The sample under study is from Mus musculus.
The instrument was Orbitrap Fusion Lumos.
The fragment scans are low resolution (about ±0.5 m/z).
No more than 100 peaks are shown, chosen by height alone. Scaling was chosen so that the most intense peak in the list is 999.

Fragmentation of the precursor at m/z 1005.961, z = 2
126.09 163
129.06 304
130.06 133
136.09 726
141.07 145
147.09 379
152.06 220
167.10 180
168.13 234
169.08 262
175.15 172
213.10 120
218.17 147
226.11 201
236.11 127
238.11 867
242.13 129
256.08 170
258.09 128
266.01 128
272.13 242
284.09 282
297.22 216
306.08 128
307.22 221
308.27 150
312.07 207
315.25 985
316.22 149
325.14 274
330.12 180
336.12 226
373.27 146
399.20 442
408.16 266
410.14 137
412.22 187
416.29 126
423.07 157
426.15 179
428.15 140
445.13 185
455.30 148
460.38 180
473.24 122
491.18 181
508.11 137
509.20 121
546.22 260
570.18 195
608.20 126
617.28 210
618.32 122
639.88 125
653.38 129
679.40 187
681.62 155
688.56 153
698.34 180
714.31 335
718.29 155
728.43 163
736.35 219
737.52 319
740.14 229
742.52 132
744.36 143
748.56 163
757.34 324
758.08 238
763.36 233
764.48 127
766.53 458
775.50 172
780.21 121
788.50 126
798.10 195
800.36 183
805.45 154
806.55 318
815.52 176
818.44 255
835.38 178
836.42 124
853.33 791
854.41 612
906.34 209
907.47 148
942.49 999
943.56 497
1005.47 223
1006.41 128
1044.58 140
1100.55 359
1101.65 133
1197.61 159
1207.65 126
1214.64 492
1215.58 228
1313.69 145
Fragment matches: {"175.15": "y(1)", "272.13": "y(2)", "373.27": "y(3)", "460.38": "y(4)", "788.50": "y(7)", "942.49": "y(9)", "1100.55": "y(11)", "1214.64": "y(12)", "1313.69": "y(13)", "336.12": "b(3)", "423.07": "b(4)", "698.34": "b(7)", "1197.61": "y(12)-NH3", "167.10": "b(2)-H3PO4", "238.11": "b(3)-H3PO4", "325.14": "b(4)-H3PO4", "426.15": "b(5)-H3PO4", "943.56": "y(9) 13C", "1101.65": "y(11) 13C", "1215.58": "y(12) 13C"}
Putative IDs: {"S(ph)PASTSSVNGTPGSQLSTPR": "likely, 80%", "SPAS(ph)TSSVNGTPGSQLSTPR": "long shot, 15%"}
Source protein: Serine/threonine-protein kinase DCLK1 (Dclk1, Q9JLM8)